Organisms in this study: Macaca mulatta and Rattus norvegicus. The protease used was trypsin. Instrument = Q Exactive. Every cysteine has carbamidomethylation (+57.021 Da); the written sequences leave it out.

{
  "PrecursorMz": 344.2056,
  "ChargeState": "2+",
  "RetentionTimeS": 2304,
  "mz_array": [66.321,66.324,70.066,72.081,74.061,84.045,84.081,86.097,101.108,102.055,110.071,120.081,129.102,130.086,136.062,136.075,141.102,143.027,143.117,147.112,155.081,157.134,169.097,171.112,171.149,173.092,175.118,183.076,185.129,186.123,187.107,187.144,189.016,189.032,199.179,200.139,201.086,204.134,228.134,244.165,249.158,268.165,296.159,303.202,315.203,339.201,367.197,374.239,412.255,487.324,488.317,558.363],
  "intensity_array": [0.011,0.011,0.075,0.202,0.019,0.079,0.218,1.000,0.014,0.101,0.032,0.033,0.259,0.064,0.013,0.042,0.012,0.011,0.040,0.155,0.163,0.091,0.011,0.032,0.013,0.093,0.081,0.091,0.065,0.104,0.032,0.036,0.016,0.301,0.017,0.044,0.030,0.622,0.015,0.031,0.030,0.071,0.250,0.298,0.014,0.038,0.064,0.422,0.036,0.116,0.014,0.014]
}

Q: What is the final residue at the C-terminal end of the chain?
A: K, that is, lysine.

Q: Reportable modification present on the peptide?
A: None to report.

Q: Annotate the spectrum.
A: 72.081 = immonium V | 84.045 = immonium E-18 | 84.081 = immonium K-17 | 86.097 = immonium L/I | 101.108 = immonium K | 102.055 = a1 | 129.102 = y1-18 | 130.086 = y1-17 | 143.117 = internal AV-28 | 147.112 = y1 | 157.134 = internal AL-28 | 171.112 = internal AV | 173.092 = a2 | 183.076 = b2-18 | 185.129 = internal AL | 186.123 = y2-18 | 187.107 = y2-17 | 201.086 = b2 | 204.134 = y2 | 228.134 = internal AVG | 244.165 = y5^2+ | 296.159 = b3-18 | 303.202 = y3 | 367.197 = b4-18 | 374.239 = y4 | 487.324 = y5 | 558.363 = y6

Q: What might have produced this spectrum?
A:
- EALAVGK (secure)

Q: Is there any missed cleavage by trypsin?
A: It has none.

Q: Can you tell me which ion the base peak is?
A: For m/z 86.097, the assignment is immonium L/I: the immonium ion of leucine or isoleucine.

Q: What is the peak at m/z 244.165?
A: m/z 244.165 is labelled y5^2+, which refers to the last 5 residues (LAVGK), charge 2+.

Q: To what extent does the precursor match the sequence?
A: m/z (calc) = 344.2054; error = +0.5 ppm.